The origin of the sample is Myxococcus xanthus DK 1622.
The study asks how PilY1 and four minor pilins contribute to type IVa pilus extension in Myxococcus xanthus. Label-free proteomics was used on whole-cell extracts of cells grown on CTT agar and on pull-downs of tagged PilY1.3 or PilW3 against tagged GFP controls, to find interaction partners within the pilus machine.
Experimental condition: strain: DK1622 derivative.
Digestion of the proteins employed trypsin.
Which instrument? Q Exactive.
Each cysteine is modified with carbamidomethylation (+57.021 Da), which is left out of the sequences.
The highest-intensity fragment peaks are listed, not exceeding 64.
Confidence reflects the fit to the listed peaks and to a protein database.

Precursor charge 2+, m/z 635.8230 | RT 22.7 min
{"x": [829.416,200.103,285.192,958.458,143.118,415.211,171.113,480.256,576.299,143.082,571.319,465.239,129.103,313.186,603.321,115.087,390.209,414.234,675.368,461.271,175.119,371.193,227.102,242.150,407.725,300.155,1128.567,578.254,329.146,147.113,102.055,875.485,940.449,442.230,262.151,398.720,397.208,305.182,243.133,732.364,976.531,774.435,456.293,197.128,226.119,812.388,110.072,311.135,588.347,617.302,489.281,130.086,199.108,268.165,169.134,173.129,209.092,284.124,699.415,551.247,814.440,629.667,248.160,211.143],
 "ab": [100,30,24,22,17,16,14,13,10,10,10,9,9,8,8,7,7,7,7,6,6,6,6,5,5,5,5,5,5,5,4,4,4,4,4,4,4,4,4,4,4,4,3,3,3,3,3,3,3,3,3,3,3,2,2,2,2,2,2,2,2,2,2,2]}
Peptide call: AAGLEPENVQSR [99%]
Mods: none
Elemental formula: C52H87N17O20
Share of listed intensity explained: 70%
Cleavages seen: 10 of 11
From protein: Alpha-2-macroglobulin (MXAN_2974, Q1D840)
Position in protein: 1923-1934
Taxon: Myxococcus xanthus
Measured neutral mass: 1269.631 Da
Matched peaks: [(102.055, "immonium E"), (115.087, "a2"), (143.082, "b2"), (143.118, "GL-CO internal"), (171.113, "GL internal"), (175.119, "y1"), (199.108, "EP-CO internal"), (200.103, "b3"), (209.092, "EP-H2O internal"), (227.102, "EP internal"), (242.150, "AGL internal"), (243.133, "LE internal"), (262.151, "y2"), (285.192, "a4"), (300.155, "GLE internal"), (313.186, "b4"), (371.193, "AGLE internal"), (390.209, "y3"), (397.208, "GLEP internal"), (414.234, "a5"), (415.211, "y7++"), (442.230, "b5"), (489.281, "y4"), (603.321, "y5"), (732.364, "y6"), (812.388, "y7-NH3"), (829.416, "y7"), (940.449, "y8-H2O"), (958.458, "y8"), (1128.567, "y10")]